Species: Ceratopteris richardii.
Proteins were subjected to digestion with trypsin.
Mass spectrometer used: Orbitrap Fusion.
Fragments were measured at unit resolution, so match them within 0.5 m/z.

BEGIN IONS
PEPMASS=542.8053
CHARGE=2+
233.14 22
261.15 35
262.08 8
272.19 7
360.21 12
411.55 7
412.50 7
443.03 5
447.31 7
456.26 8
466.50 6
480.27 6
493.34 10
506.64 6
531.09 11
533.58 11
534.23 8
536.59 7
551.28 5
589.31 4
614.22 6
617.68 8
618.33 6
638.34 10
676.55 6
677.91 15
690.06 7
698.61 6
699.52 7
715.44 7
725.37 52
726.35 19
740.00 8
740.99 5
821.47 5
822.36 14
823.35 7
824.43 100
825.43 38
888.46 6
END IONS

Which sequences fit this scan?
LFVSSAGIYK
Posterior probability: 99%

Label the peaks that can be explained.
m/z 233.14: a2
m/z 261.15: b2
m/z 360.21: b3
m/z 447.31: b4
m/z 480.27: y4
m/z 533.58: prec-H2O^2+
m/z 551.28: y5
m/z 638.34: y6
m/z 725.37: y7
m/z 726.35: y7 isotope
m/z 824.43: y8
m/z 825.43: y8 isotope